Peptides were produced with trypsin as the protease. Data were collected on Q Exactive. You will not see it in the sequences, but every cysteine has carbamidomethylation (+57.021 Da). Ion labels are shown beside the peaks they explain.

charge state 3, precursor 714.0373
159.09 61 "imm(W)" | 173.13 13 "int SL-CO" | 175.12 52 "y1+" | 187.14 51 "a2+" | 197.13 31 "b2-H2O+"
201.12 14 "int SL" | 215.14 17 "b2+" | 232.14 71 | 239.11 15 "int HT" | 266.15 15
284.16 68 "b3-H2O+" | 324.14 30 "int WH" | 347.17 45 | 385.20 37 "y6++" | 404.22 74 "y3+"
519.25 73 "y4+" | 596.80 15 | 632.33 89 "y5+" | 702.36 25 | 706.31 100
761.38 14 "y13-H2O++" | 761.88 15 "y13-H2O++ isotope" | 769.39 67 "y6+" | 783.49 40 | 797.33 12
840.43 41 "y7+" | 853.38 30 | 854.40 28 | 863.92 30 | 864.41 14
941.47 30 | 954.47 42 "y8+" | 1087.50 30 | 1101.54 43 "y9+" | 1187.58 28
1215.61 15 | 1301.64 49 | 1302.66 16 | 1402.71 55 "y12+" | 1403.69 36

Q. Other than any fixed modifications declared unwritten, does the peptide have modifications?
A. No modification to report.

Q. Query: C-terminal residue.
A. R = arginine.

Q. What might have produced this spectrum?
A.
- ITSLWHTSLFNAHIDTQR: 0.99

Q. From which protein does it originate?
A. LRP chaperone MESD,LDLR chaperone boca (MEDL_36422, A0A8S3SQF4), residues 126 to 143; the same sequence is also encoded elsewhere (other genes: 1).